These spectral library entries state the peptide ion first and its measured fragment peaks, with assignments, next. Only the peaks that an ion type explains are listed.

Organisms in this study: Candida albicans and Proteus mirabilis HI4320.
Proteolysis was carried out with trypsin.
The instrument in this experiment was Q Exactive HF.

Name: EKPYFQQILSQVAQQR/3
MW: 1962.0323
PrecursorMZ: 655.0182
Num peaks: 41
120.081 486 Imm-F
136.076 125 Imm-Y
158.092 88 y1-NH3
175.119 380 y1
183.113 93 int. LS-H2O
199.181 609 int. IL-CO
200.103 86 int. AQ
201.124 103 int. LS
216.098 246 int. SQ
227.175 557 int. IL
233.129 321 int. PY-CO
240.134 414 b2-H2O
257.124 111 int. QQ
258.144 122 b2
261.124 307 int. PY
276.134 160 int. FQ
286.149 214 y2-NH3
303.178 146 y2
315.168 74 int. SQV
404.193 88 int. FQQ
408.192 204 int. PYF
414.211 112 y3-NH3
431.237 249 y3
485.247 91 y4-NH3
500.250 155 b4-H2O
502.273 952 y4
536.252 220 int. PYFQ
601.343 589 y5
647.318 132 b5-H2O
664.310 242 int. PYFQQ
712.373 165 y6-NH3
729.401 317 y6
777.392 90 int. PYFQQI
799.406 94 y7-NH3
816.432 999 y7
903.441 111 b7-H2O
904.428 90 b7-NH3
912.497 78 y8-NH3
921.445 132 b7
929.515 504 y8
1042.593 80 y9
Reliability: very high, 99%